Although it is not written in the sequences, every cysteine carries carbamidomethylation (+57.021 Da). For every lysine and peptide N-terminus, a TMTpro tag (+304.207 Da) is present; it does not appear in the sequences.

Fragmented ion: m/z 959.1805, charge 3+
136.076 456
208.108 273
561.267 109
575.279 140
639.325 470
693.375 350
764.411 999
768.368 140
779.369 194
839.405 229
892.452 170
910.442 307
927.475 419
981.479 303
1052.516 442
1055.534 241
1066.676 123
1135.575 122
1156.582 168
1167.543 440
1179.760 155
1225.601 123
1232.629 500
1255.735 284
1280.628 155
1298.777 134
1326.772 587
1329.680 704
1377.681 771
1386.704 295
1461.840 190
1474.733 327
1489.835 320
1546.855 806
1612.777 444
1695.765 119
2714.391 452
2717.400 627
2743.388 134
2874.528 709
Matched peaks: {"1546.86": "b12", "1329.68": "y13", "1326.77": "b10", "1232.63": "y12", "136.08": "immonium Y", "1489.84": "b11", "1386.70": "y14", "1255.74": "b9", "779.37": "y7", "1461.84": "a11", "892.45": "y8", "575.28": "y5", "1298.78": "a10", "1135.58": "y11"}
Top candidate: SRPPLELSAAYGPPGSVLGFPESSR [90%]
Mods: only the fixed ones; Chemical formula: C123[13C]7H204N32[15N]2O39; Calculated mass: 2874.5200 Da; Precursor error: -0.1 ppm; Matched intensity: 35%; Backbone bonds with an ion: 9 of 24; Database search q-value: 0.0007; Observed mass: 2874.520 Da; Stretches of unproven order: S1-A9, G15-V17, G19-F20, P21-R25

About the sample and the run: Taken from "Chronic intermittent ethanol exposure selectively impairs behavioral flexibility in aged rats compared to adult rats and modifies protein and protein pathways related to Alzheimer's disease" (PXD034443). This sample is of Rattus norvegicus origin. Conditions of this sample: material: hippocampus; time: aged (70 weeks old at start); tmt mix: ethanol gavage and water gavage rats; fraction: 8. Digested with trypsin. Instrument | Q Exactive HF.